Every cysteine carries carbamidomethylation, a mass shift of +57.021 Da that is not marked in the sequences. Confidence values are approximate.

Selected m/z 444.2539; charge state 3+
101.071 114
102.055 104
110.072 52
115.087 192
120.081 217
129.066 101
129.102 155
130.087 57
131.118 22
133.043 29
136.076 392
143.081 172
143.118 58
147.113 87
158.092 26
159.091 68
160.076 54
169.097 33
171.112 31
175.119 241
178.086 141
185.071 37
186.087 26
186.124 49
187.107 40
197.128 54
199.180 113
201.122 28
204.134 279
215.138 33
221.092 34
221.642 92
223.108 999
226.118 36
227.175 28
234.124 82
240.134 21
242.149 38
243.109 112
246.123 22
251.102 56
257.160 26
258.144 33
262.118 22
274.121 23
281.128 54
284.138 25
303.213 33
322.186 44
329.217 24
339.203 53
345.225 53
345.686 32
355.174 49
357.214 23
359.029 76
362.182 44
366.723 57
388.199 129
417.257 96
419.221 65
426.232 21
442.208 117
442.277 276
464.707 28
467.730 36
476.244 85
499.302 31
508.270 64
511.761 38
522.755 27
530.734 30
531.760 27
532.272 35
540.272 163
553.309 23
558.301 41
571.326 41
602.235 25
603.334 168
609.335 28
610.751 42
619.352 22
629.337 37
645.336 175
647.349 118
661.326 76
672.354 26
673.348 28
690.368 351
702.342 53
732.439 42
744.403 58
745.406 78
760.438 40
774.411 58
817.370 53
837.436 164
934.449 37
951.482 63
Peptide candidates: {"LFRETIEPAVR": "high"}
Modified residues: none
Precursor error: -0.5 ppm
Share of listed intensity explained: 18%
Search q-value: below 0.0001
Precursor neutral mass: 1329.740 Da
Residues whose order the peaks leave open: F2-R3, E4-T5, A9-V10
Assignments: y4 442.277, y1 175.119, imm(F) 120.081, b5 647.349, imm(E) 102.055, b3 417.257, y4 2+ 221.642, y3 345.225, a6 732.439, y5 571.326, b6 760.438, b5-H2O 629.337, y10 2+ 609.335, y1-NH3 158.092, y2-NH3 257.160, y5-H2O 553.309, a5 619.352
Likely also present: SYGANFSWNKR [z=3] - b2 251.102, y2 303.213, y4 603.334, y5 690.368, y6 837.436, y7 951.482

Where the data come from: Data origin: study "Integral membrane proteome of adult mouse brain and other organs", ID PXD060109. Species sampled: Mus musculus. Cleavage enzyme: trypsin.